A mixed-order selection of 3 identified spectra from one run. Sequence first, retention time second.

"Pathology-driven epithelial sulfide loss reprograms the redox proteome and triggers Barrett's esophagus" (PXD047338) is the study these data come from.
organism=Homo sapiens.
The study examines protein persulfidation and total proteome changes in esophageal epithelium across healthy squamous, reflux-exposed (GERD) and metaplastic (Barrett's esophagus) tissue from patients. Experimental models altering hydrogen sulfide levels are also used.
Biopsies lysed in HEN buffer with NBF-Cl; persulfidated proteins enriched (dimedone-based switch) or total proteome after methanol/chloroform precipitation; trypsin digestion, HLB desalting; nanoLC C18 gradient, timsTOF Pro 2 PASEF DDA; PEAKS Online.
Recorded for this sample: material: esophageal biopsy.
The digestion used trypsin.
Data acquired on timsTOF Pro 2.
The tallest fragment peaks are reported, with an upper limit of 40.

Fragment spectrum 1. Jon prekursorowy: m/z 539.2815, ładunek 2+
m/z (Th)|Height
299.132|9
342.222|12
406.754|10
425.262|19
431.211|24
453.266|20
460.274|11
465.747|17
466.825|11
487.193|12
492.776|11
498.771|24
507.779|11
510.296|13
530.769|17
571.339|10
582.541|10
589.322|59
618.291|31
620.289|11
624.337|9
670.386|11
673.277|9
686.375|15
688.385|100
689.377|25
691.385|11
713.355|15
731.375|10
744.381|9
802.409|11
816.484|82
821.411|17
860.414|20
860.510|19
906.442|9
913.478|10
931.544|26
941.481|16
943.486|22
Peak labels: y4+ = 460.274; y5+ +E = 589.322; y6+ +V = 688.385; y7+ +K = 816.484; b5+ = 618.291; b6+ +L = 731.375; b7+ +E = 860.414; y6-H2O+ = 670.386; b6-H2O+ = 713.355; precursor-NH3++ = 530.769
Assignment: M[Oxidation]NKVELEAK
Chance of being right: 0.99
Retention time: 15.0 min

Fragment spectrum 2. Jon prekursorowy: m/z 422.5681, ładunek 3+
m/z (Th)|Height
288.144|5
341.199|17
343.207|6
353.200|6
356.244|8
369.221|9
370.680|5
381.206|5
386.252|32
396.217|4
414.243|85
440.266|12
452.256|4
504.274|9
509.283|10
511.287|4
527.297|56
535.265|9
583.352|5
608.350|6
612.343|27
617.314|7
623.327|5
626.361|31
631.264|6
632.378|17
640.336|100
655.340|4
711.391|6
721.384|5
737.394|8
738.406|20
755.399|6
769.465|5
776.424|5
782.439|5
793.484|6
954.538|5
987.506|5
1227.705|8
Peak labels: y3+ +GHK = 341.199; y4+ +V = 440.266; y5+ +S = 527.297; y6+ +V = 626.361; y7+ +E = 755.399; b3+ +RVS = 343.207; b4+ +A = 414.243; b6+ +PE = 640.336; y5-H2O+ = 509.283; y6-H2O+ = 608.350; y7-H2O+ = 737.394; b6-NH3+ = 623.327; a4+ = 386.252; a6+ = 612.343
Assignment: RVSAPEVSVGHK
Chance of being right: 0.99
Retention time: 23.6 min

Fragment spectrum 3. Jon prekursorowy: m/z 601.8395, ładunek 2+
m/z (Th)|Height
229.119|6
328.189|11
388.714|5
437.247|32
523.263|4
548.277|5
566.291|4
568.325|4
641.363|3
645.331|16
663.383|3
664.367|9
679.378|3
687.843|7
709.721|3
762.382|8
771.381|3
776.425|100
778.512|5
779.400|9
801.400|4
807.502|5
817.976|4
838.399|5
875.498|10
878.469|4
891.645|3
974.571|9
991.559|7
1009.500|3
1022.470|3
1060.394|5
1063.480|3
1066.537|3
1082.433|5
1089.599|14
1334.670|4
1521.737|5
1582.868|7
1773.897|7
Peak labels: y4+ = 437.247; y5+ +E = 566.291; y6+ +I = 679.378; y7+ +P = 776.425; y7++ = 388.714; y8+ +V = 875.498; y9+ +V = 974.571; y10+ +D = 1089.599; b2+ +ID = 229.119; b3+ +V = 328.189; y5-H2O+ = 548.277; internal-PIEPHA = 645.331
Assignment: IDVVPIEPHAL
Chance of being right: 0.99
Retention time: 87.8 min